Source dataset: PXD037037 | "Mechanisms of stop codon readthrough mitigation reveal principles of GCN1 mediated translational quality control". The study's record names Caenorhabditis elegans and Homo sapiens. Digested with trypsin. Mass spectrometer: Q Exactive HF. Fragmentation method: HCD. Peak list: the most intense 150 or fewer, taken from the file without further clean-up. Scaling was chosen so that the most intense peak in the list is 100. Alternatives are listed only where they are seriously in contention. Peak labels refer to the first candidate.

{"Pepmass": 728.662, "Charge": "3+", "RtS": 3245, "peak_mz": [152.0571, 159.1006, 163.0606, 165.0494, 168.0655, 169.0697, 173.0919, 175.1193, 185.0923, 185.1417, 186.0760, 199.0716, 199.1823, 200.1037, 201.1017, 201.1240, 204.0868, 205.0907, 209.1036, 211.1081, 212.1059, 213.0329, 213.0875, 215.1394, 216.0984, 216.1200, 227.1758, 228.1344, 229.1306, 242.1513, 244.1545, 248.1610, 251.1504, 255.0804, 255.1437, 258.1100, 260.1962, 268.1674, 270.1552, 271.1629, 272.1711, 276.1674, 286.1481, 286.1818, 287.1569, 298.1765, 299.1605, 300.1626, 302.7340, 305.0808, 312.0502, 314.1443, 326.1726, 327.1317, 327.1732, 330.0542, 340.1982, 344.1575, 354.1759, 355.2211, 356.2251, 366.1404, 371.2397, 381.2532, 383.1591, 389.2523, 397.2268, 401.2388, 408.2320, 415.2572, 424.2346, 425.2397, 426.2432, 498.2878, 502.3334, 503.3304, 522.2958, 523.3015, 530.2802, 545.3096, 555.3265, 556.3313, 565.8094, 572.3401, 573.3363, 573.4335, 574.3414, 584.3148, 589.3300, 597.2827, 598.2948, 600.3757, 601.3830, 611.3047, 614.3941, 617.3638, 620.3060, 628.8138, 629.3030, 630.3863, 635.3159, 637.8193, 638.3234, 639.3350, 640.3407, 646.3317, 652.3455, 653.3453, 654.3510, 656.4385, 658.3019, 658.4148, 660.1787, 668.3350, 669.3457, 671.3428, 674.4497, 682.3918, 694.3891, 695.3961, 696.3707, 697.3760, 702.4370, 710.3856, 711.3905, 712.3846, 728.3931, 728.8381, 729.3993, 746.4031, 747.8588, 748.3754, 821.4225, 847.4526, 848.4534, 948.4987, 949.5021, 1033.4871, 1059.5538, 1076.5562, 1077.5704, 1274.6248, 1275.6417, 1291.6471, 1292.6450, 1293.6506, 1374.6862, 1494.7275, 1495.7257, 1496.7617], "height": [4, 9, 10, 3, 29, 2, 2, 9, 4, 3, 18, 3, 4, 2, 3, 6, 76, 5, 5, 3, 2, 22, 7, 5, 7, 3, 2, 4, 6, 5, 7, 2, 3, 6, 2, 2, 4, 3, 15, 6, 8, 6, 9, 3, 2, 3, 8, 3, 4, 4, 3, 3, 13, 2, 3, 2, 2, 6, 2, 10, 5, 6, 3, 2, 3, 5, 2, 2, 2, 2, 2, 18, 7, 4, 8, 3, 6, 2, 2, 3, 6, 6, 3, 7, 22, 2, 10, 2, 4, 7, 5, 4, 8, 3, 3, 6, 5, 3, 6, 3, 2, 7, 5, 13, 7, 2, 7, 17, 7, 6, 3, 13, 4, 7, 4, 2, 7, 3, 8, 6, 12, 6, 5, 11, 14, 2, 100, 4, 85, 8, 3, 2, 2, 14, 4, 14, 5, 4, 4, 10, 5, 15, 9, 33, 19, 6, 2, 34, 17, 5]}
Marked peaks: y1 (175.1193), y2 (276.1674), y3 (389.2523), y4 (502.3334), y5 (617.3638), y6 (746.4031), y7 (847.4526), y8 (948.4987), y9 (1076.5562), b2 (216.0984), b3 (344.1575), y3-H2O (371.2397), b2-NH3 (199.0716), oxonium HexNAc-2H2O (168.0655), oxonium HexNAc-H2O (186.0760), oxonium HexNAc (204.0868), oxonium HexHexNAc (366.1404), Y0 (1291.6471), Y1 (1494.7275), oxonium HexNAc-2H2O 13C (169.0697), oxonium HexNAc 13C (205.0907), y7 13C (848.4534), y8 13C (949.5021), Y0 13C (1292.6450), Y0 13C2 (1293.6506), Y1 13C (1495.7257)
Match: TN[Glycan:HexNAc2Hex3]QTTEDLLTR (confidence 90%)
Chemical formula: C86H146N18O47
Calculated monoisotopic mass: 2182.9588 Da
Explained intensity: 29%
Cleavages seen: 9 of 10
From protein: Transmembrane protein (CELE_W05F2.3, Q9TYT8)
Location: 108-118
Protein's organism: Caenorhabditis elegans
Measured neutral mass: 2182.964 Da